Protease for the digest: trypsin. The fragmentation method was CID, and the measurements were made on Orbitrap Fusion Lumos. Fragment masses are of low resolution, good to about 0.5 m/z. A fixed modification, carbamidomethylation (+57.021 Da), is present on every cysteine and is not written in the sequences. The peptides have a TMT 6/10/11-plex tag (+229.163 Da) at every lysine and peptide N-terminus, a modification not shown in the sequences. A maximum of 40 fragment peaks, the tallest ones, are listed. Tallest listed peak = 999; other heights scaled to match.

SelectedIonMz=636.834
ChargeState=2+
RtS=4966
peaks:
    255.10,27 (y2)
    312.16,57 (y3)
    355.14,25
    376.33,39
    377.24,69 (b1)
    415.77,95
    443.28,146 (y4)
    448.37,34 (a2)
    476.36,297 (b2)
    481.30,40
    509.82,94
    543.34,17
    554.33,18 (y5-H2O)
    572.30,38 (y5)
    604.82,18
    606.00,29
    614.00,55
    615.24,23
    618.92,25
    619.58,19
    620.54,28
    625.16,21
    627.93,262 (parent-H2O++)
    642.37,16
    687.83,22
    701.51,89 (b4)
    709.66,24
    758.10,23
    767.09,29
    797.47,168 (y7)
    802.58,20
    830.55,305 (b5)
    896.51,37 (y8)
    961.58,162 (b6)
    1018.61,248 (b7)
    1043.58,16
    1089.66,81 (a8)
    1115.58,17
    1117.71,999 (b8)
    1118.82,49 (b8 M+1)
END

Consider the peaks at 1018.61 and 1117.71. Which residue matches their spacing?
Gap of 99.10 observed, consistent with residue mass 99.07 for valine (V).

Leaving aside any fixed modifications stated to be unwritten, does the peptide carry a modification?
Modifications to report: none.

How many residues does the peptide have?
9 residues long.

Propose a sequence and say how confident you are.
  FVPQEMGVH	firm

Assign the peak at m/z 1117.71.
m/z 1117.71 is labelled b8, which refers to the first 8 residues (FVPQEMGV), charge 1+.

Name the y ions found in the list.
y2, y3, y4, y5, y7 and y8.

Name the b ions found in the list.
b1, b2, b4, b5, b6, b7 and b8.